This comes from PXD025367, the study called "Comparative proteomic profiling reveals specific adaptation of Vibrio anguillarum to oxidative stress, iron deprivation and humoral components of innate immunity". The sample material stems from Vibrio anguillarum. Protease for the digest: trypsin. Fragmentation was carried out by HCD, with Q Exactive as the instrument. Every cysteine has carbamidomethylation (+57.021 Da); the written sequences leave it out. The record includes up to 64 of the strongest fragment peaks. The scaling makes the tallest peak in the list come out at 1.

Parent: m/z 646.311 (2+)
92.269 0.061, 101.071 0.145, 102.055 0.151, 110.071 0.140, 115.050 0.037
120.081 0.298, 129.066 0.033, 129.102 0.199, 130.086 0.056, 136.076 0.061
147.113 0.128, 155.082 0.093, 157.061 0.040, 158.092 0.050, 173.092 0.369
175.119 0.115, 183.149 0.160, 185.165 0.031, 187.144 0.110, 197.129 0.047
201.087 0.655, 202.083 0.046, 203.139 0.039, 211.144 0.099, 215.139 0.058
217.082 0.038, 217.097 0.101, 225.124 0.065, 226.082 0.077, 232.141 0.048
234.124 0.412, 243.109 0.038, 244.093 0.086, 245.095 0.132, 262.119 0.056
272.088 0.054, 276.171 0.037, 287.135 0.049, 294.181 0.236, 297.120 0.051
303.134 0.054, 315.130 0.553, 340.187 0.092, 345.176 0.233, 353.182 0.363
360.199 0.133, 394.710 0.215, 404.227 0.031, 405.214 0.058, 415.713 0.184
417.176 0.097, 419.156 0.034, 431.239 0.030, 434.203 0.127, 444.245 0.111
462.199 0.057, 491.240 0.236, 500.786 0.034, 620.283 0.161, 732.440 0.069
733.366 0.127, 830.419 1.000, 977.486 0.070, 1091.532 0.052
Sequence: AENFPLEMGAGR [confident]
Mods: none; Intensity explained: 64%; Bonds covered: 9 of 11; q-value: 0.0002; Protein: Trigger factor (tig, A0A191W2Z4); Neutral mass: 1290.607 Da; Residues whose order the peaks leave open: A1-E2, G9-A10
Ions assigned: 101.071 (int. GA-CO), 102.055 (imm. E), 120.081 (imm. F), 129.066 (int. GA), 158.092 (y1-NH3), 173.092 (a2), 175.119 (y1), 183.149 (int. PL-CO), 201.087 (b2), 211.144 (int. PL), 226.082 (int. EN-H2O), 232.141 (y2), 234.124 (int. NF-CO), 244.093 (int. EN), 262.119 (int. NF), 287.135 (a3), 297.120 (b3-H2O), 315.130 (b3), 340.187 (int. PLE), 360.199 (y4), 415.713 (y8 2+), 434.203 (a4), 462.199 (b4), 491.240 (y5), 620.283 (y6), 733.366 (y7), 830.419 (y8), 977.486 (y9), 1091.532 (y10)